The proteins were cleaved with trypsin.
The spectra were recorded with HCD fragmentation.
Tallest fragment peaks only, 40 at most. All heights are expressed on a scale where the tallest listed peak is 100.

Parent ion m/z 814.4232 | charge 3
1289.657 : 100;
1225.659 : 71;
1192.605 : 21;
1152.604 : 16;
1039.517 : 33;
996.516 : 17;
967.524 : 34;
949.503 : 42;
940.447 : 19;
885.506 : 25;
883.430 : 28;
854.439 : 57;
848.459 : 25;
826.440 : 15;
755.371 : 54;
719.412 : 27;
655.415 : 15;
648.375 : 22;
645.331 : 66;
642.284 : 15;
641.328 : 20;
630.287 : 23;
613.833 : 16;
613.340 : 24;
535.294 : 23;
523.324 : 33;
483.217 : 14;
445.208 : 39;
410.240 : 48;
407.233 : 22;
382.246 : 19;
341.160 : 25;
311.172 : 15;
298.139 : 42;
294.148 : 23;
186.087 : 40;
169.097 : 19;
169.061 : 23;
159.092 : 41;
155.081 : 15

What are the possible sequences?
  GQPAEFPVGGVIPGWTEALQLM[+15.9949]K (confidence 99%)

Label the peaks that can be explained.
* 155.081 = internal-PG
* 159.092 = immonium W
* 169.061 = b2-NH3
* 169.097 = internal-PA
* 186.087 = b2
* 294.148 = y2
* 298.139 = internal-PAE
* 311.172 = internal-PVGG
* 341.160 = internal-PGW
* 407.233 = y3
* 410.240 = internal-PVGGV
* 445.208 = internal-PAEF
* 483.217 = b5
* 523.324 = internal-PVGGVI
* 535.294 = y4
* 630.287 = b6
* 641.328 = internal-PAEFPV
* 642.284 = internal-PGWTEA
* 645.331 = y11^2
* 648.375 = y5
* 655.415 = y6-CH4SO
* 719.412 = y6
* 848.459 = y7
* 883.430 = b9
* 885.506 = y8-CH4SO
* 940.447 = b10
* 949.503 = y8
* 1039.517 = b11
* 1152.604 = b12
* 1192.605 = y10
* 1225.659 = y11-CH4SO
* 1289.657 = y11